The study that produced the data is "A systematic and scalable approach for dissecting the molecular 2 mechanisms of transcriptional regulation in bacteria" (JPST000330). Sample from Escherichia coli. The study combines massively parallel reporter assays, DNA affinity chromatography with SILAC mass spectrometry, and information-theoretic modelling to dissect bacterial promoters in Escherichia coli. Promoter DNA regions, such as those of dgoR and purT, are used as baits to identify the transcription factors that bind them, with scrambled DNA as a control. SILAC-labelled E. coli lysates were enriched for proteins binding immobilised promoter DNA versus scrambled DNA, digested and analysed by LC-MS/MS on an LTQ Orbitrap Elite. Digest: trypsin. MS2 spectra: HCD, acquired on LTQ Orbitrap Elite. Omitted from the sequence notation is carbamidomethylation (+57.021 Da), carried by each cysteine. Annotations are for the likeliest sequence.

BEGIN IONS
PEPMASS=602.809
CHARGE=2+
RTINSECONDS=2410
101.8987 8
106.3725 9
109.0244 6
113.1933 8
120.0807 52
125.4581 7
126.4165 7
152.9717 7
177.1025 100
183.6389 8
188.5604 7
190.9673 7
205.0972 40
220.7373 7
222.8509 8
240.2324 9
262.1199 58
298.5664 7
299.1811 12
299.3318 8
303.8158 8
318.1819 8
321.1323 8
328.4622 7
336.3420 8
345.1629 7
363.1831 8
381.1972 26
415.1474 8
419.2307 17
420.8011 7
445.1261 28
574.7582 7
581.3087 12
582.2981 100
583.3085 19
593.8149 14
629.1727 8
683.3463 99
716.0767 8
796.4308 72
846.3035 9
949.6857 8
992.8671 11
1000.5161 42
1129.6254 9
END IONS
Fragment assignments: 299.1811 y(3) +GSK[Label:13C(6)15N(2)] | 582.2981 y(6) +PAD | 683.3463 y(7) +T | 796.4308 y(8) +I | 1000.5161 y(10) +GF | 205.0972 b(2) +GF | 262.1199 b(3) +G | 177.1025 a(2) | 318.1819 GFI internal | 419.2307 GFIT internal | 120.0807 F immonium | 583.3085 y(6) isotope
Rank 1: GFGFITPADGSK[Label:13C(6)15N(2)], 99%
Modifications: a heavy SILAC label on K12
Chemical formula: C49[13C]6H81N11[15N]2O17
Calculated mass: 1203.6015 Da
Share of listed intensity explained: 66%
Backbone bonds with an ion: 6 of 11
Protein: Cold shock-like protein CspC (cspC, P0A9Y8)
Position in protein: 16-27
Protein's organism: Escherichia coli
Order not shown by the fragments: G1-F2, P7-D9, G10-K12